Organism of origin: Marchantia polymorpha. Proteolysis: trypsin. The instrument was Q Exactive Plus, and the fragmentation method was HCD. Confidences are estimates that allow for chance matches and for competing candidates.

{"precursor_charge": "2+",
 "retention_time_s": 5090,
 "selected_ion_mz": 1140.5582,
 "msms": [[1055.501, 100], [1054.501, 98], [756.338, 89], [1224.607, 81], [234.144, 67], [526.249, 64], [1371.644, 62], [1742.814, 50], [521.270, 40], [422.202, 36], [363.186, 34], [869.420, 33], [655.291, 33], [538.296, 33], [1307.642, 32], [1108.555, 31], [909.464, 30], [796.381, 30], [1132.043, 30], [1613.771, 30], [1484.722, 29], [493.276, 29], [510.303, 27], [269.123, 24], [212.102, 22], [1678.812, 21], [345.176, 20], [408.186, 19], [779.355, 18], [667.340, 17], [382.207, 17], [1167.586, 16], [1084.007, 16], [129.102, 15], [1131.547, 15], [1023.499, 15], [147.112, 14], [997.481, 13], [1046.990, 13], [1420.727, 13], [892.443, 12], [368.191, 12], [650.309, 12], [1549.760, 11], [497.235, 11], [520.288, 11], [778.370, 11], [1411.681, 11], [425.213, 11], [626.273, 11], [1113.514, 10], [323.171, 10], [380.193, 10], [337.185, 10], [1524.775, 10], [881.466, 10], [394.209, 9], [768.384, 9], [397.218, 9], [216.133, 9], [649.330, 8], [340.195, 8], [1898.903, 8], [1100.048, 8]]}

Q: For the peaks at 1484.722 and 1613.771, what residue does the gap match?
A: Observed difference: 129.049. Matching residue: glutamate (E). Residue mass: 129.043.

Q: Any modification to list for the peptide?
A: Yes, it has oxidation on M10.

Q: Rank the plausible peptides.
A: LGPNGVEEIM[Oxidation]GLGQITEYESK [99%]

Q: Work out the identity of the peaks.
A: 147.112: y1, 234.144: y2, 363.186: y3, 526.249: y4, 655.291: y5, 756.338: y6, 869.420: y7, 997.481: y8, 1054.501: y9, 1167.586: y10, 1224.607: y11, 1371.644: y12, 1484.722: y13, 1613.771: y14, 1742.814: y15, 1898.903: y17, 1055.501: y19^2, 1084.007: y20^2, 382.207: b4, 538.296: b6, 667.340: b7, 796.381: b8, 909.464: b9, 1113.514: b11, 1411.681: b14, 1524.775: b15, 129.102: y1-H2O, 216.133: y2-H2O, 345.176: y3-H2O, 1307.642: y12-CH4SO, 1420.727: y13-CH4SO, 1549.760: y14-CH4SO, 1678.812: y15-CH4SO, 1023.499: y19-CH4SO^2, 1046.990: y19-NH3^2, 422.202: b5-NH3, 520.288: b6-H2O, 521.270: b6-NH3, 649.330: b7-H2O, 650.309: b7-NH3, 778.370: b8-H2O, 779.355: b8-NH3, 892.443: b9-NH3, 510.303: a6, 768.384: a8, 881.466: a9, 1108.555: parent-CH4SO^2, 1131.547: parent-H2O^2, 1132.043: parent-NH3^2, 212.102: int PN, 269.123: int GPN, 368.191: int PNGV, 497.235: int PNGVE, 626.273: int PNGVEE

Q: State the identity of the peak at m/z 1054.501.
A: Peak m/z 1054.501 -> y9: the last 9 residues (GQITEYESK), charge 1+.